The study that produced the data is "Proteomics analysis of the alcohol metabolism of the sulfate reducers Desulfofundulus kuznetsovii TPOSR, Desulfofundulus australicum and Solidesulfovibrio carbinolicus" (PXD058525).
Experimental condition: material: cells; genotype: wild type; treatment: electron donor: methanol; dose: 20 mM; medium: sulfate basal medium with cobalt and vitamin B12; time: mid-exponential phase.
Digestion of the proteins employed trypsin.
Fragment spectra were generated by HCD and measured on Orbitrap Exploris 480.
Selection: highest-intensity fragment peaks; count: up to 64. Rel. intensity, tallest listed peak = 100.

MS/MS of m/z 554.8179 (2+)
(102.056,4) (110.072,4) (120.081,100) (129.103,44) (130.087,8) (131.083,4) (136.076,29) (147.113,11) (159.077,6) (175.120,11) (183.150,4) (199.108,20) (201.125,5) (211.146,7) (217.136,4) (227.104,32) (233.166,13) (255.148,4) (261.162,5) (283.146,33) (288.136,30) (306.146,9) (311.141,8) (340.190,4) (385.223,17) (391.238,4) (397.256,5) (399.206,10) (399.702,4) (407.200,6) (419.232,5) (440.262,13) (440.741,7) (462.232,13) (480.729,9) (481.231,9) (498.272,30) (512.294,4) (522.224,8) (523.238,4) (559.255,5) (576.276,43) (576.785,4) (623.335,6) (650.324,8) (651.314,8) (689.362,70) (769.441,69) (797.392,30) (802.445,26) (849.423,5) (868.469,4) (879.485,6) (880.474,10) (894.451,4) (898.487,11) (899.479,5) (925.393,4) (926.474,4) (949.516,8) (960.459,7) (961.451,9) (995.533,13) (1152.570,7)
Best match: IPEPFQHLK
Est. probability: 99%
Modified residues: none; Elemental formula: C53H81N13O13; Precursor error: +12.2 ppm; Matched intensity: 40%; From protein: Aminotransferase (C3Y92_13280, A0A4P6HN30); Protein positions: 328-336; Measured neutral mass: 1107.621 Da; Residues the ladder does not order: P4-Q6
Assignments: y1 +K = 147.11 | y3 +HL = 397.26 | y6 +PFQ = 769.44 | y6(2+) = 385.22 | y7 +E = 898.49 | y8 +P = 995.53 | y8(2+) = 498.27 | b2 +IP = 211.15 | b3 +E = 340.19 | b7 = 849.42 | y1-H2O = 129.10 | y1-NH3 = 130.09 | y7-H2O = 880.47 | y7-H2O(2+) = 440.74 | b4-H2O = 419.23 | a2 = 183.15 | int. PFQHL = 623.34 | immonium E = 102.06 | immonium H = 110.07 | immonium F = 120.08
Likely interfering peptide: GTFIINGTER (2+, m/z 554.30): b2 = 159.08 | y1 = 175.12 | b3 = 306.15 | y4 = 462.23 | y5 = 576.28 | y6 = 689.36 | y7 = 802.45 | y8 = 949.52